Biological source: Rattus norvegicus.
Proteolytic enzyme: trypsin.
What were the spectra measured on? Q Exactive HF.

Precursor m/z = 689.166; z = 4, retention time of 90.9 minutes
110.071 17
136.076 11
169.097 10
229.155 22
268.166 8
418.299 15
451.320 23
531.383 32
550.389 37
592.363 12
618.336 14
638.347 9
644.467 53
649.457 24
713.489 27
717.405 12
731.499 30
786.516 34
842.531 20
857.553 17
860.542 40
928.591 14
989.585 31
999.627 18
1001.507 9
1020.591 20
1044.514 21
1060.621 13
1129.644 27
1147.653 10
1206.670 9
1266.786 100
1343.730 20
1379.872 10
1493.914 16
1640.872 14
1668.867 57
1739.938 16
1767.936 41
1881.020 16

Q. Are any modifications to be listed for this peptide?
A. Yes, the peptide is modified: a TMTpro tag on the N-terminus and a TMTpro tag on K21.

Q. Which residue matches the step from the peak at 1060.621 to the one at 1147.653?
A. The residue matching the gap of 87.032 is serine (S), residue mass 87.032.

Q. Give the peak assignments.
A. 451.32 y1, 550.39 y2, 649.46 y3, 786.52 y4, 857.55 y5, 928.59 y6, 999.63 y7, 1266.79 y10, 1379.87 y11, 1493.91 y12, 418.30 b1, 531.38 b2, 644.47 b3, 731.50 b4, 860.54 b5, 989.59 b6, 1060.62 b7, 1147.65 b8, 713.49 b4-H2O, 842.53 b5-H2O, 1129.64 b8-H2O, 169.10 PA internal, 268.17 PAV internal, 110.07 imm(H)

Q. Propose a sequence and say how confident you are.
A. [TMTpro]-LLLSEEASLNIPAVAAAHVVK[TMTpro] 99%

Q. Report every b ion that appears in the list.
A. b1, b2, b3, b4, b5, b6, b7 and b8.

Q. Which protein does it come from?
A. Rho GTPase-activating protein 33 (Arhgap33, D4A9G6), residues 244 to 264.